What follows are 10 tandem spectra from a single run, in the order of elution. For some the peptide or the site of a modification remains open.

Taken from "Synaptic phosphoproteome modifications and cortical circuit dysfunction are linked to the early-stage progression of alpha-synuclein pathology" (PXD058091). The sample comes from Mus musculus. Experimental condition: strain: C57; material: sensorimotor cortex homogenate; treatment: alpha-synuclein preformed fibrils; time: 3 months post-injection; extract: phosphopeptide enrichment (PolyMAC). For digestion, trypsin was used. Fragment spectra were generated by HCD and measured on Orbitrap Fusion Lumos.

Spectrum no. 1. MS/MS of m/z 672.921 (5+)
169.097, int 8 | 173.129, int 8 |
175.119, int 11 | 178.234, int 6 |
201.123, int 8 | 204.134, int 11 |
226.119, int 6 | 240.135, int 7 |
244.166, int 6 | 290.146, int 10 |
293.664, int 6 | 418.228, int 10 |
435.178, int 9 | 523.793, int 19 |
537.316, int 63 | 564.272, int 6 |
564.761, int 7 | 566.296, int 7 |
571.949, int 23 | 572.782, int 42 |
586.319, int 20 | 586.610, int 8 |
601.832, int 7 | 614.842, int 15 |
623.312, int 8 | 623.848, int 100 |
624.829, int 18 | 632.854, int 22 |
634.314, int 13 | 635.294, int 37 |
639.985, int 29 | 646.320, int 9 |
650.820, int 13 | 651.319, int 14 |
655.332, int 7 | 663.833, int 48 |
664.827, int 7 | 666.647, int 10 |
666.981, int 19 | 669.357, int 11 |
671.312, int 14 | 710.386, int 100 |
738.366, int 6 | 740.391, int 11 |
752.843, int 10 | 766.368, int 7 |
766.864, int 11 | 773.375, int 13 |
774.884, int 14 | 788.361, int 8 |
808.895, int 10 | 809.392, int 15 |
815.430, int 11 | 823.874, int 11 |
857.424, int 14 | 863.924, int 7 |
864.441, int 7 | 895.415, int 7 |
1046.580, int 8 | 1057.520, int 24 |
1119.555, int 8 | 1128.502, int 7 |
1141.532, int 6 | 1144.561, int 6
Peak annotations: y4 418.228, y6 +PA 586.319, y6²⁺ 293.664, y11 1057.520, y16²⁺ 773.375, y17²⁺ +A 808.895, y18²⁺ +P 857.424, y18³⁺ 571.949, b7 669.357, b8 +A 740.391, b15²⁺ 752.843, b16²⁺ +A 788.361, b17²⁺ +A 823.874, b17-H3PO4²⁺ 774.884, y17²⁺+i 809.392
Sequence: KTEAPAAAGPEAKS(+79.97)DAAPAASDSKPSSAEPAPSSK as its M+1 isotope
Match probability: 85%
Runners-up: none in contention
Formula: C137H224N39O57P
Calculated monoisotopic mass: 3358.5566 Da
Share of listed intensity explained: 20%
Cleavages seen: 10 of 34
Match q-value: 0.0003

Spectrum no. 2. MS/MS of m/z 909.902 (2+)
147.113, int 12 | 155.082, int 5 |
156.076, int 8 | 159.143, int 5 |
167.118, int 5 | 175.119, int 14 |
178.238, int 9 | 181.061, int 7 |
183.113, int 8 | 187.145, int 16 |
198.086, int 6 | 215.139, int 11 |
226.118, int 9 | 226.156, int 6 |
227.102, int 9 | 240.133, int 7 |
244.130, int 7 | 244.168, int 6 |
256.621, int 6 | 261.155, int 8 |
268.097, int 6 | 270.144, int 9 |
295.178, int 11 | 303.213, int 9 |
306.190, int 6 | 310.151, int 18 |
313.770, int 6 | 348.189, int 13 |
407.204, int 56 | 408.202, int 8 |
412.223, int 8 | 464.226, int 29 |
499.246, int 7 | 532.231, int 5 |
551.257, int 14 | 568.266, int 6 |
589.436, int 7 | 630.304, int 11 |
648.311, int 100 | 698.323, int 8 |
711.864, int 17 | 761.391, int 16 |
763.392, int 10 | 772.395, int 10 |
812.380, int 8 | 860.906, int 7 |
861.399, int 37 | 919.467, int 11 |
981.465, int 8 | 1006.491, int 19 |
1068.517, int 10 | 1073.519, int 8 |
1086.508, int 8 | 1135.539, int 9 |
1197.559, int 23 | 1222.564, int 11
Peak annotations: y1 +H 156.076, y3 +PG 310.151, y4 +P 407.204, y5 +G 464.226, y6 +S 551.257, y7 +P 648.311, y8 +L 761.391, y10 +GT 919.467, y11 +S 1006.491, y12 +E 1135.539, y13 +S 1222.564, b2 +TL 215.139, y7-H2O 630.304, b4-H3PO4 412.223, b5-H3PO4 499.246, b11-H3PO4 1073.519, a2 187.145, precursor-H3PO4²⁺ 860.906, int GP 155.082
Sequence: TLS(+79.97)QSSESGTLPSGPPGH
Match probability: 60%
Runners-up: TLSQS(+79.97)SESGTLPSGPPGH (confidence 30%)
The site of the modification is ambiguous.

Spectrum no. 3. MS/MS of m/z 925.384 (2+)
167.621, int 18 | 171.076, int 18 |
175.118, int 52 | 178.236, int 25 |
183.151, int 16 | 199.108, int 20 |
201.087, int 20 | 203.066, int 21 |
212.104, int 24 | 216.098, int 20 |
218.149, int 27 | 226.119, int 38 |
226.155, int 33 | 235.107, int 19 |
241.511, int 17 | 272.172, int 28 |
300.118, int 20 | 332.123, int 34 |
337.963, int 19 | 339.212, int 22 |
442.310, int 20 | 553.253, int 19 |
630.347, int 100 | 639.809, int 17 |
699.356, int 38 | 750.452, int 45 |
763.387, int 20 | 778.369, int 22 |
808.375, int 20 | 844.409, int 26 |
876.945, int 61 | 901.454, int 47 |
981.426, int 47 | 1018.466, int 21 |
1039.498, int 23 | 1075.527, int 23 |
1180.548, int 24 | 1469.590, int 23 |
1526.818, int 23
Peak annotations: y2 +AK 218.149, y6 630.347, y9 +PSS 901.454, y11 +SS 1075.527, b2 +DS 203.066, b3-H2O 332.123, int PSD 300.118
Sequence: DSFS(+79.97)QESSPSSPSDLAK as its M+1 isotope
Match probability: 60%
Runners-up: DSFSQESS(+79.97)PSSPSDLAK as its M+1 isotope (confidence 10%); DSFSQESSPSS(+79.97)PSDLAK as its M+1 isotope (confidence 5%); DSFSQES(+79.97)SPSSPSDLAK as its M+1 isotope (confidence 5%)
The site of the modification is ambiguous.

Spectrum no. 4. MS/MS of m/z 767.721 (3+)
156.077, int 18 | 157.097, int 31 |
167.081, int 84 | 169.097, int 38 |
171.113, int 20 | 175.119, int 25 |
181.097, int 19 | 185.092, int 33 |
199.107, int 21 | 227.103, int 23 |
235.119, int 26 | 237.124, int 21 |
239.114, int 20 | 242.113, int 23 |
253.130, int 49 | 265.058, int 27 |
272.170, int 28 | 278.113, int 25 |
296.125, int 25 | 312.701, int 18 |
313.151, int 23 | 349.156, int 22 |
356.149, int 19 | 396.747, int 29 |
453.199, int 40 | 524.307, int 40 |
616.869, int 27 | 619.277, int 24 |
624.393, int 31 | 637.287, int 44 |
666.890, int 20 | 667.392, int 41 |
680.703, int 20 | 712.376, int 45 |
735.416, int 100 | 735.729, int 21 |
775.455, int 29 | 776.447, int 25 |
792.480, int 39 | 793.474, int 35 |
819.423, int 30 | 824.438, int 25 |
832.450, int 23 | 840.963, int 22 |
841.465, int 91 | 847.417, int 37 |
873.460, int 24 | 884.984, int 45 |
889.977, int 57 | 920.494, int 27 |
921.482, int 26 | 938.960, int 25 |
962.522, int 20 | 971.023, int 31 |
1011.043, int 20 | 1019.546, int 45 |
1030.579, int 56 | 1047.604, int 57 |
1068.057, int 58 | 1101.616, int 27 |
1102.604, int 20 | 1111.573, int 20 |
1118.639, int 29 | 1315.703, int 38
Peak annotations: y1 +R 175.119, y2 +P 272.170, y5 +PVR 624.393, y5²⁺ 312.701, y7 +PA 792.480, y7²⁺ 396.747, y10 +PAS 1047.604, y10²⁺ 524.307, y11 +A 1118.639, y13²⁺ +TL 666.890, y14²⁺ +H 735.416, y16²⁺ +PN 840.963, b2 +PS 185.092, y7-NH3 775.455, y10-NH3 1030.579, y11-NH3 1101.616, y16-NH3²⁺ 832.450, b2-H2O 167.081, a2 157.097
Sequence: PSPTAS(+79.97)PNHTLAPASPAPVRPR
Match probability: 45%
Runners-up: PS(+79.97)PTASPNHTLAPASPAPVRPR (confidence 40%); PSPT(+79.97)ASPNHTLAPASPAPVRPR (confidence 5%)
The site of the modification is ambiguous.

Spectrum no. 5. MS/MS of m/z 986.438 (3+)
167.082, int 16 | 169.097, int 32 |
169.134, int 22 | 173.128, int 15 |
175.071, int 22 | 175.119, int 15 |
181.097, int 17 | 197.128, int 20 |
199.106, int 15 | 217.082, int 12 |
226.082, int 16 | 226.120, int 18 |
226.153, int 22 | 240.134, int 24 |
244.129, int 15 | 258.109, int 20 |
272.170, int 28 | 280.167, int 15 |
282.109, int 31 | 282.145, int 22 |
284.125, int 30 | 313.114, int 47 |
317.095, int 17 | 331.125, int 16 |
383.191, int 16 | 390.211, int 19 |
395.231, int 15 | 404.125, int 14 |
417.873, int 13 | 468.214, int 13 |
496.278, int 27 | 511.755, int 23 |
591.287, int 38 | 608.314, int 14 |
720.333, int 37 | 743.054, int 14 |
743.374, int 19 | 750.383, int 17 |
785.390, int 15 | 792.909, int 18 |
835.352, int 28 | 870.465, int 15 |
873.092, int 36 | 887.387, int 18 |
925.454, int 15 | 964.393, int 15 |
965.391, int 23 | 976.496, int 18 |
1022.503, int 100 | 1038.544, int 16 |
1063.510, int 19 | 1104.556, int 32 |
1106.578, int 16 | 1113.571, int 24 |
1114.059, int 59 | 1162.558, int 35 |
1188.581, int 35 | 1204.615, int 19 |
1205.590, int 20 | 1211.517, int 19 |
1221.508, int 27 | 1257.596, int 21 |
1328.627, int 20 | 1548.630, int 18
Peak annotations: y1 +R 175.119, y2 +P 272.170, y9 925.454, y10 +P 1022.503, y10²⁺ 511.755, b2 +SS 175.071, y12-H3PO4 1188.581, y23-H3PO4²⁺ 1162.558, b3-H2O 317.095, b4-H2O 404.125, int PPS 282.145, int SLPP 395.231, int PPSLT 496.278
Sequence: SSC(+57.02)SLPPSLTTSTLAS(+79.97)PS(+79.97)PPSSGHSTPR as its M+1 isotope
Match probability: 45%
Runners-up: none in contention

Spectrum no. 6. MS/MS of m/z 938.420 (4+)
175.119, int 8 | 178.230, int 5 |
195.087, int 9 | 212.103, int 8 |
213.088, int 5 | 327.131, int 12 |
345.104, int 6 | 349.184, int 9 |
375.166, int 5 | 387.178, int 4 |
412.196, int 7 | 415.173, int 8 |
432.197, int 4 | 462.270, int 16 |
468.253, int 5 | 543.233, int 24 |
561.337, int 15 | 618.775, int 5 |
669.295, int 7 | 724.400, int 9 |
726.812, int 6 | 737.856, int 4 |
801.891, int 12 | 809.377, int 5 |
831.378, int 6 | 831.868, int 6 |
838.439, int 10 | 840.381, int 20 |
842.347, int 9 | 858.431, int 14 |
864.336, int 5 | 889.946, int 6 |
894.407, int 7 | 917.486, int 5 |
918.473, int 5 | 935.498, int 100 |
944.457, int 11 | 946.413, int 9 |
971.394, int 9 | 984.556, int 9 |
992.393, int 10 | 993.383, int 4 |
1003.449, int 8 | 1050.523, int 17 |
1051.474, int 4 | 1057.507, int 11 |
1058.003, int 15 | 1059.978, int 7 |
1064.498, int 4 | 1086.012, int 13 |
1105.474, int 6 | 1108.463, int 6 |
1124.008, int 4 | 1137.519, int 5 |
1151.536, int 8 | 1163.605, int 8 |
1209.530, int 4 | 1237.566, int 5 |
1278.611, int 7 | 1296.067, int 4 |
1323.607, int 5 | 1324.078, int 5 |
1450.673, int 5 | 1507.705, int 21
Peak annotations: y1 +R 175.119, y9 984.556, y14²⁺ 737.856, y16²⁺ +GA 801.891, y17²⁺ +L 858.431, y19²⁺ +GD 944.457, y21²⁺ +PE 1057.507, y22²⁺ +G 1086.012, y23²⁺ +M 1151.536, y25²⁺ +GD 1237.566, y32²⁺ 1507.705, b8 864.336, b10 +AG 992.393, b11 +L 1105.474, b4-H3PO4 412.196, b10-H3PO4 894.407, b12-H3PO4 1064.498, y21²⁺+i 1058.003
Sequence: ARDS(+79.97)PEAGAGLGNGDMGPEGDLGATGGC(+57.02)DGELGSPLRR as its M+1 isotope
Match probability: 80%
Runners-up: ARDS(+79.97)PEAGAGLGN(+0.98)GDMGPEGDLGATGGC(+57.02)DGELGSPLRR (confidence 10%)
Either deamidation, or the instrument picked a heavier isotope.

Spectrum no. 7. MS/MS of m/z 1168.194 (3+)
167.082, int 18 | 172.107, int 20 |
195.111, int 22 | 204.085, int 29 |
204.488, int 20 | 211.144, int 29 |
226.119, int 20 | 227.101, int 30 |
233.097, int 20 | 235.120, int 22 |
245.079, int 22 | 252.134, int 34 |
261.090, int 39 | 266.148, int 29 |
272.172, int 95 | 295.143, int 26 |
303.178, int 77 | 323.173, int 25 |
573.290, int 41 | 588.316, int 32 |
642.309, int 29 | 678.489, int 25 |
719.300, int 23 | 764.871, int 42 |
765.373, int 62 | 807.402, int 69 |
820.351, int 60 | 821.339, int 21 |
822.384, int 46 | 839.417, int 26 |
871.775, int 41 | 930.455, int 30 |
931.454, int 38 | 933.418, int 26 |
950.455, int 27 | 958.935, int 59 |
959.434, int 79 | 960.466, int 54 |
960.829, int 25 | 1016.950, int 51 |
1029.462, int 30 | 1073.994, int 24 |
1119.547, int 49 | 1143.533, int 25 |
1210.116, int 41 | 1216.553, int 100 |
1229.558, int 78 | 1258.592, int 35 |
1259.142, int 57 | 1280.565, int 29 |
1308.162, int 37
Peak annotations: y2 +QR 303.178, y6 719.300, y7 +T 820.351, y8 +L 933.418, y10 +PW 1216.553, b6 642.309
Sequence: GKETPEPLVEEGPQS(+79.97)PEGESQPWLTDDADQR as its M+1 isotope
Match probability: 25%
Runners-up: GKET(+79.97)PEPLVEEGPQSPEGESQPWLTDDADQR as its M+1 isotope (confidence 20%); GKETPEPLVEEGPQSPEGES(+79.97)QPWLTDDADQR as its M+1 isotope (confidence 10%)
The site of the modification is ambiguous.

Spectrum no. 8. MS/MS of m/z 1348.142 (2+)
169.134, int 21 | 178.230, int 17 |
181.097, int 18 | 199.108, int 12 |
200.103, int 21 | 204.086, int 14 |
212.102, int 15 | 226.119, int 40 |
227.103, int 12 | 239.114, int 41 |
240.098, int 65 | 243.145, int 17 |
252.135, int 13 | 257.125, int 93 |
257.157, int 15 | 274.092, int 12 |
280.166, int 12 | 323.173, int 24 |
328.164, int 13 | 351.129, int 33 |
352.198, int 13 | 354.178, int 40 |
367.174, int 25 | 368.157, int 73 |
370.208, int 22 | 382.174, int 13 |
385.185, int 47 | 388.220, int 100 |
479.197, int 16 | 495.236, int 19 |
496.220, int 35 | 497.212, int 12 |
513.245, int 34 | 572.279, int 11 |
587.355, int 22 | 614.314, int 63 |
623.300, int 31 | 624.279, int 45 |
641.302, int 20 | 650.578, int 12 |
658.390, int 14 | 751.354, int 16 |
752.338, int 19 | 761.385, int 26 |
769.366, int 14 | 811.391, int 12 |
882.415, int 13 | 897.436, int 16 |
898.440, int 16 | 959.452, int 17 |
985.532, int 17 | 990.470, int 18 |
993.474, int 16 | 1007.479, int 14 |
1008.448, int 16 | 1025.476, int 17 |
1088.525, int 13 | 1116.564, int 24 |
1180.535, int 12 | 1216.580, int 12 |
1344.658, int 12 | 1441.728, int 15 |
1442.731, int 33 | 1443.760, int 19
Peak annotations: y4 388.220, y6 +PE 614.314, y7 +F 761.385, y12 1344.658, y13 +P 1441.728, y19²⁺ 990.470, y4-H2O 370.208, y13+i 1442.731
Sequence: AVGSMPTAGSAGS(+79.97)VPENLNLFPEPGSK as its M+1 isotope
Match probability: 20%
Runners-up: AVGS(+79.97)MPTAGSAGSVPENLNLFPEPGSK as its M+1 isotope (confidence 20%); AVGSMPTAGS(+79.97)AGSVPENLNLFPEPGSK as its M+1 isotope (confidence 10%)
The site of the modification is ambiguous.

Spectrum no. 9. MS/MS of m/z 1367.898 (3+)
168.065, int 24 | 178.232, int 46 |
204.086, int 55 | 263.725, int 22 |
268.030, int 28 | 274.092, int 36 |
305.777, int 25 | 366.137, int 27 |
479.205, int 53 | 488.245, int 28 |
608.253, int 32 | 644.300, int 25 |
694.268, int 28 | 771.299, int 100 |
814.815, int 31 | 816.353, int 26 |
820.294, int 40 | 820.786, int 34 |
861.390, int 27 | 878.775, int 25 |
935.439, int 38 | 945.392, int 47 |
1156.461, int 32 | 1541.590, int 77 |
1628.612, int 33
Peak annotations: y4 479.205, y5 +E 608.253, y7 +AH 816.353, y8 +E 945.392, y14²⁺ 820.294, b4 488.245, y12-H3PO4²⁺ 694.268, y14-H3PO4 1541.590, y14-H3PO4²⁺ 771.299, y15-H3PO4 1628.612, y15-H3PO4²⁺ 814.815, b6-H3PO4 644.300
Sequence: TETRSS(+79.97)VSDLVNSLTSEMLMLSPGS(+79.97)EEDEAHEGC(+57.02)SR as its M+1 isotope
Match probability: 20%
Runners-up: TETRSSVS(+79.97)DLVNSLTSEMLMLSPGS(+79.97)EEDEAHEGC(+57.02)SR as its M+1 isotope (confidence 15%); TETRS(+79.97)SVSDLVNSLTSEMLMLSPGS(+79.97)EEDEAHEGC(+57.02)SR as its M+1 isotope (confidence 15%); TETRS(+79.97)SVSDLVN(+0.98)SLTSEMLMLSPGS(+79.97)EEDEAHEGC(+57.02)SR (confidence 10%)

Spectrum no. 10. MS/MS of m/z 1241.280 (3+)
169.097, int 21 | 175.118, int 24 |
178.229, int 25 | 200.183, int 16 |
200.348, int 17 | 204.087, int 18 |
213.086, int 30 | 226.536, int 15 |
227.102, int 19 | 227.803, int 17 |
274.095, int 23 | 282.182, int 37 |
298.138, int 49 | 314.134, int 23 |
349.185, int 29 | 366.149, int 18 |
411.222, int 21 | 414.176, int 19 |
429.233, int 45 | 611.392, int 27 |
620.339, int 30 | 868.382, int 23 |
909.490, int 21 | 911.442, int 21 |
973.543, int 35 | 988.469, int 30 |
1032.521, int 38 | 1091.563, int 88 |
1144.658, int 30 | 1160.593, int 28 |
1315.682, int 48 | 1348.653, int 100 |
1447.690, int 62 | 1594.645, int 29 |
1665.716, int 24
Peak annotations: y1 +R 175.118, y3 +SS 349.185, y6 +SAL 620.339, y11 1091.563, b5 611.392, b8 +YAQ 973.543, b12 1315.682, y12-H3PO4 1160.593, y14-H3PO4 1348.653
Sequence: LRDLLYAQGLGDITDMTNALVGMS(+79.97)PSSSLSALSSR as its M+2 isotope
Match probability: 90%
Runners-up: none in contention
Formula: C154H260N43O57PS2
Calculated monoisotopic mass: 3718.7947 Da
Share of listed intensity explained: 37%
Cleavages seen: 7 of 34